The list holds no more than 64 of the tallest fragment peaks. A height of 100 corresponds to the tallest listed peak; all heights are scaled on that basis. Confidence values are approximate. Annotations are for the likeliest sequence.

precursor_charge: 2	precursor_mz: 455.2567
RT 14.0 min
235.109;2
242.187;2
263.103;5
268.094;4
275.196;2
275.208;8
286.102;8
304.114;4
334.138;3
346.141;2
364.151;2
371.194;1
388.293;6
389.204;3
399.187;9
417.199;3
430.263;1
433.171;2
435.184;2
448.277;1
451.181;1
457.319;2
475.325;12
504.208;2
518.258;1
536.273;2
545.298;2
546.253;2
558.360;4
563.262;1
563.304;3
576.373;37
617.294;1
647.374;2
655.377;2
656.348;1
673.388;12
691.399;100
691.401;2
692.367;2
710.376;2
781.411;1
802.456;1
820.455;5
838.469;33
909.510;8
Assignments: 275.208: y2 | 388.293: y3 | 475.325: y4 | 576.373: y5 | 691.399: y6 | 838.469: y7 | 334.138: b3 | 435.184: b4 | 457.319: y4-H2O | 558.360: y5-H2O | 673.388: y6-H2O | 820.455: y7-H2O | 504.208: b5-H2O | 617.294: b6-H2O | 909.510: precursor | 235.109: internal FD-CO | 242.187: internal LK | 263.103: internal FD | 286.102: internal DTS-H2O | 304.114: internal DTS | 346.141: internal FDT-H2O | 364.151: internal FDT | 417.199: internal DTSL | 451.181: internal FDTS
Hits:
- AFDTSLKK (0.99)
Modifications: none | Calculated mass: 908.4967 Da | Error: +2.3 ppm | Bonds covered: 6 of 7 | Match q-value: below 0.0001 | From protein: Oxidoreductase, aldo/keto reductase family (BruAb2_0178, Q579R2) | Protein positions: 89-96 | Precursor neutral mass: 908.499 Da | Stretches of unproven order: none

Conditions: The specimen is from Brucella abortus. Conditions of this sample: material: cell lysate; extract: Strep-tag affinity pull-down of MpcA (MagStrep XT beads). Proteins were proteolysed with trypsin. Note that the instrument was timsTOF Pro.